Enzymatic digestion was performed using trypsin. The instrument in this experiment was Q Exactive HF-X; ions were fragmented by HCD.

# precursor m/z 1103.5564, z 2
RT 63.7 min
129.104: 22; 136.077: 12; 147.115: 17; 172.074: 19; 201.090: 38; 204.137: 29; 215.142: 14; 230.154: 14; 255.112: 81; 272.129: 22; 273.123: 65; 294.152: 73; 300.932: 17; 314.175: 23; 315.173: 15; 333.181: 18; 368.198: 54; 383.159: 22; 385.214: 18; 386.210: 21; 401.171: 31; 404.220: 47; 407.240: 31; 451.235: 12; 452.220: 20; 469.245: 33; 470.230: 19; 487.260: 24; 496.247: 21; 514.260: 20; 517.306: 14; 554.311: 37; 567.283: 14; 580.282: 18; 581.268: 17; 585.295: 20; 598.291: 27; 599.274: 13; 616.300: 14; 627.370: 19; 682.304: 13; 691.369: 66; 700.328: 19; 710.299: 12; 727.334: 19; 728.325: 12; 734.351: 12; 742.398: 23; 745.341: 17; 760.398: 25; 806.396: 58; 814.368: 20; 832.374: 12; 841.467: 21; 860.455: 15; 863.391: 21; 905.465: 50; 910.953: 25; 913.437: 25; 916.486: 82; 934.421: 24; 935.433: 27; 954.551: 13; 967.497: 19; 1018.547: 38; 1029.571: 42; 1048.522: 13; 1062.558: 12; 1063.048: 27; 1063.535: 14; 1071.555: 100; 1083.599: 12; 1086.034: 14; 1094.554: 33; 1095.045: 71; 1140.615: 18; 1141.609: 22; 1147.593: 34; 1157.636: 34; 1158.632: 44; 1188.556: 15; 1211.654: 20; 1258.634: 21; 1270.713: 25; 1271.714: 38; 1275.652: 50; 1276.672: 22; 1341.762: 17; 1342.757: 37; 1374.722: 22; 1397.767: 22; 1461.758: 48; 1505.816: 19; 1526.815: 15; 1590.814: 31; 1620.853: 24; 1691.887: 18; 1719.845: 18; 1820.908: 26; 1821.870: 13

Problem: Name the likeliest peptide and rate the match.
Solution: NGTLTEESVQEIVDHFIM(+15.99)K (almost certain, 99%)

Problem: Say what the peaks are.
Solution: 129.104 (y1-H2O), 147.115 (y1), 172.074 (b2), 215.142 (int(TL)), 230.154 (y2-CH4SO), 255.112 (b3-H2O), 273.123 (b3), 294.152 (y2), 315.173 (int(SVQ)), 368.198 (b4-H2O), 386.210 (b4), 407.240 (y3), 469.245 (b5-H2O), 470.230 (b5-NH3), 487.260 (b5), 554.311 (y4), 598.291 (b6-H2O), 599.274 (b6-NH3), 616.300 (b6), 627.370 (y5-CH4SO), 691.369 (y5), 727.334 (b7-H2O), 728.325 (b7-NH3), 742.398 (y6-CH4SO), 745.341 (b7), 806.396 (y6), 814.368 (b8-H2O), 832.374 (b8), 841.467 (y7-CH4SO), 905.465 (y7), 910.953 (y15 2+), 913.437 (b9-H2O), 954.551 (y8-CH4SO), 967.497 (y16 2+), 1018.547 (y8), 1071.555 (precursor-CH4SO 2+), 1083.599 (y9-CH4SO), 1094.554 (precursor-H2O 2+), 1095.045 (precursor-NH3 2+), 1147.593 (y9), 1188.556 (b11), 1211.654 (y10-CH4SO), 1258.634 (y10-NH3), 1275.652 (y10), 1374.722 (y11), 1397.767 (y12-CH4SO), 1461.758 (y12), 1526.815 (y13-CH4SO), 1590.814 (y13), 1719.845 (y14), 1820.908 (y15)
Likely interfering peptide: EAAELADYAIQIGVNEIAEGK (2+), giving 201.090 (b2), 204.137 (y2), 272.129 (b3), 333.181 (y3), 401.171 (b4), 404.220 (y4), 514.260 (b5), 517.306 (y5), 585.295 (b6), 700.328 (b7), 760.398 (y7), 863.391 (b8), 916.486 (y9), 1029.571 (y10), 1157.636 (y11), 1270.713 (y12), 1341.762 (y13)